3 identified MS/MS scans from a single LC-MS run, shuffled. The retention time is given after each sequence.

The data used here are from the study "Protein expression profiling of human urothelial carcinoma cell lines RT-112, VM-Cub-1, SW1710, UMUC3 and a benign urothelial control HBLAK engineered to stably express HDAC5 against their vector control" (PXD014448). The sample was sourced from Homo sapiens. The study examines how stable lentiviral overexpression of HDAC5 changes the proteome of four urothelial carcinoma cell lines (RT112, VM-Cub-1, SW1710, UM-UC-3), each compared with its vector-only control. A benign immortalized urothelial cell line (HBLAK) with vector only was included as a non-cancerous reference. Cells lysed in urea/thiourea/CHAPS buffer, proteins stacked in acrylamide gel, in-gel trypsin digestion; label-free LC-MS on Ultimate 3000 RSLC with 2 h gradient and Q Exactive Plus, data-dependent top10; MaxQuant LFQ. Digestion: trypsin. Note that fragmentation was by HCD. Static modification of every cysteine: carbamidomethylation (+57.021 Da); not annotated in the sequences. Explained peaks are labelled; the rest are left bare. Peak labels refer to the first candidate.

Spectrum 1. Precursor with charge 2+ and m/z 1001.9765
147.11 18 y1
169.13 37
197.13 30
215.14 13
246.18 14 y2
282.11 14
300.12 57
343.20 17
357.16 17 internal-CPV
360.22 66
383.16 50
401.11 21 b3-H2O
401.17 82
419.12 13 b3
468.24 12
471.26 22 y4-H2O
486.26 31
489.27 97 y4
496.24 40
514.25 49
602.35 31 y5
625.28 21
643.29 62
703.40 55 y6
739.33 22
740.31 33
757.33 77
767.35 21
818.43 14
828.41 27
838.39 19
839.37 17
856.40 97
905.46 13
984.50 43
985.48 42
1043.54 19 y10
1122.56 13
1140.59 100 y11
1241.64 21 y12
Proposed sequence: EECPVFTPPGGETLDQVK
Match confidence: 99%
RT (min): 71.8

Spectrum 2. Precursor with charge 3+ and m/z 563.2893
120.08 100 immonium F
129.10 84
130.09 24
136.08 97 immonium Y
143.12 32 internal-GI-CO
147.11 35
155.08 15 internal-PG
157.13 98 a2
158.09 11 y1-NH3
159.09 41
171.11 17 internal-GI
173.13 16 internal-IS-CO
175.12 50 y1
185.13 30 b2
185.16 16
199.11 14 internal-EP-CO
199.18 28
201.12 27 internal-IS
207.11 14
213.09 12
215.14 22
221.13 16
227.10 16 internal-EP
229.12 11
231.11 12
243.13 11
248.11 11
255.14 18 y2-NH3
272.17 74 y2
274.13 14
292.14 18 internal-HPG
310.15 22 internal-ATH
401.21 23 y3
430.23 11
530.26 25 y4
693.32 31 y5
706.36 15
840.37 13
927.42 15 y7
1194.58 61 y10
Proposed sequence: ALATHPGISFYEEPR
Match confidence: 90%
RT (min): 38.6

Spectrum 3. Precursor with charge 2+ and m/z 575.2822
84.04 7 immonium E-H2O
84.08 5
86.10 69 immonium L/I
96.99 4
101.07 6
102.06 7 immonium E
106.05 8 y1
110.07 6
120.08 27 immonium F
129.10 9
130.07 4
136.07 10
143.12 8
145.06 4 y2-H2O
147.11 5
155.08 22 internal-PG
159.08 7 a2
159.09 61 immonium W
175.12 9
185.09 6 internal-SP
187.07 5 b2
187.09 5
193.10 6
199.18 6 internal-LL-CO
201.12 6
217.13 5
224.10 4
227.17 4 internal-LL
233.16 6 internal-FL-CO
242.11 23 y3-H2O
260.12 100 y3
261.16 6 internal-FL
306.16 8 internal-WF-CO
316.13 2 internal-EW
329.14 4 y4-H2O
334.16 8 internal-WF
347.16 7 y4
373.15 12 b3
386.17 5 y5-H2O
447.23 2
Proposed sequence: GEWFLLGSPGS
Match confidence: 99%
RT (min): 111.2